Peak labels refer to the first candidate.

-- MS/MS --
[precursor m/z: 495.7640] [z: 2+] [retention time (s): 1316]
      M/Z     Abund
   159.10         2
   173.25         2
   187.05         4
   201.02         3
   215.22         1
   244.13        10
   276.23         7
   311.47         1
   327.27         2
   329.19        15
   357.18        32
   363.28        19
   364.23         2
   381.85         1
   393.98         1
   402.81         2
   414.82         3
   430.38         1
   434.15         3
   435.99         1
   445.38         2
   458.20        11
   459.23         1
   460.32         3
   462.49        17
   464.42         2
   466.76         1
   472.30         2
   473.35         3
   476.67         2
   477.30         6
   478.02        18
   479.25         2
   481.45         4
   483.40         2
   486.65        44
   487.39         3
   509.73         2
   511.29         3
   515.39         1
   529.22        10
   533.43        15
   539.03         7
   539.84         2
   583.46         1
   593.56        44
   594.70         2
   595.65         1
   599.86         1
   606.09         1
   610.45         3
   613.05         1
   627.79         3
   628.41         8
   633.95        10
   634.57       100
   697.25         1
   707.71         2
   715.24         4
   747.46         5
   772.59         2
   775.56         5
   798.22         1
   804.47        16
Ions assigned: {"276.23": "y2", "363.28": "y3", "462.49": "y4", "533.43": "y5", "634.57": "y6", "747.46": "y7", "804.47": "y8", "402.81": "y8^2+", "187.05": "b2", "244.13": "b3", "357.18": "b4", "458.20": "b5", "529.22": "b6", "628.41": "b7", "715.24": "b8", "511.29": "b6-18", "610.45": "b7-18", "329.19": "a4", "486.65": "precursor-18^2+", "364.23": "y3 iso1", "459.23": "b5 iso1"}
Peptide: DAGITAVSTR
Reliability: 99%
Chemical formula: C40H71N13O16
Precursor error: -0.7 ppm
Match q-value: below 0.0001
Residues the ladder does not order: D1-A2, T9-R10

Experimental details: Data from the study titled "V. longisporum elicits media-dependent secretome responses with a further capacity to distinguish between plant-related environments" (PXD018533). The sample is from Verticillium longisporum. Experimental condition: strain: Vl43; material: culture supernatant (exoproteome); medium: simulated xylem medium; time: 4 days in test medium after 4 days pre-culture. The proteins were cleaved with trypsin. The measurements used LTQ Orbitrap Velos as the mass spectrometer and CID for fragmentation. MS2 resolution: low (0.5 m/z tolerance).